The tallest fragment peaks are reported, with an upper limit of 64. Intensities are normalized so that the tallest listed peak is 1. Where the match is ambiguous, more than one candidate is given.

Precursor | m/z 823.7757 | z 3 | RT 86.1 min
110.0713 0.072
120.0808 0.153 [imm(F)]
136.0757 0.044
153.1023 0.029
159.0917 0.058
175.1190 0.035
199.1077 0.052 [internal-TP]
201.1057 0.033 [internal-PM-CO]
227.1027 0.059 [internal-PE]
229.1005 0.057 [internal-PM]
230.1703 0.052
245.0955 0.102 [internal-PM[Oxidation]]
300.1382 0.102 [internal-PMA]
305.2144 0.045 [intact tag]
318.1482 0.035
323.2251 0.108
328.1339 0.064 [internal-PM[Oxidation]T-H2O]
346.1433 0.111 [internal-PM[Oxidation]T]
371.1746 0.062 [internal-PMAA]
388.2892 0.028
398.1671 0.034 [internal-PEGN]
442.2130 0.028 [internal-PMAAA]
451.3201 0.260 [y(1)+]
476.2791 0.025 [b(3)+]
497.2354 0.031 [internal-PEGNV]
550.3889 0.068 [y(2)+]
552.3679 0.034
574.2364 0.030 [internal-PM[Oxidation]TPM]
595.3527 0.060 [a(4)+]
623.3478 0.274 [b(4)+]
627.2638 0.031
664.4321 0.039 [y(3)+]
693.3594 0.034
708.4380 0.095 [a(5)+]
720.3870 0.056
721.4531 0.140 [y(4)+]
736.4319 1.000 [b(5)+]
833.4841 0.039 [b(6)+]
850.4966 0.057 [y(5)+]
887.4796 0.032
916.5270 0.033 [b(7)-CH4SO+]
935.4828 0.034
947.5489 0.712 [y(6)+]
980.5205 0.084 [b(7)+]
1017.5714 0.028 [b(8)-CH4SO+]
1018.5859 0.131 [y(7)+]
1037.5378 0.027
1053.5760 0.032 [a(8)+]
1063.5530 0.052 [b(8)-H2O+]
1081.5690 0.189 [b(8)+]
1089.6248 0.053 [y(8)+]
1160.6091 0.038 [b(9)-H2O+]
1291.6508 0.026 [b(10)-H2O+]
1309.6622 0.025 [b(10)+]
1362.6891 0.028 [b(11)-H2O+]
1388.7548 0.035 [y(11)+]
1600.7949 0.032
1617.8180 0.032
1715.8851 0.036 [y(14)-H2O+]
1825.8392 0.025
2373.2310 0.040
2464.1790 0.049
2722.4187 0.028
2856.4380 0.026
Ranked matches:
* [TMTpro]-GGGFLPM[Oxidation]TPMAAAPEGNVK[TMTpro] [0.99]
Modifications: a TMTpro tag on the N-terminus, oxidation on M7 and a TMTpro tag on K19; Elemental formula: C97[13C]14H179N23[15N]4O31S2; Calculated monoisotopic mass: 2468.3053 Da; Intensity explained: 83%; Bond coverage: 15 of 18; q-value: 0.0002; Protein: Inositol 1,4,5-trisphosphate-gated calcium channel ITPR1 (Itpr1, P29994); Location: 938-956; Precursor neutral mass: 2468.305 Da; Order not shown by the fragments: G1-G3, P9-M10

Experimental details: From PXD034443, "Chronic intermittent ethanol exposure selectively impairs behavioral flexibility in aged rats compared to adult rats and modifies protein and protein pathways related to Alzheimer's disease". The sample comes from Rattus norvegicus. Sample conditions: material: hippocampus; time: young adult (8 weeks old at start); tmt mix: ethanol gavage and water gavage rats; fraction: 8. The proteins had been digested by trypsin. The experiment used Q Exactive HF as its mass spectrometer.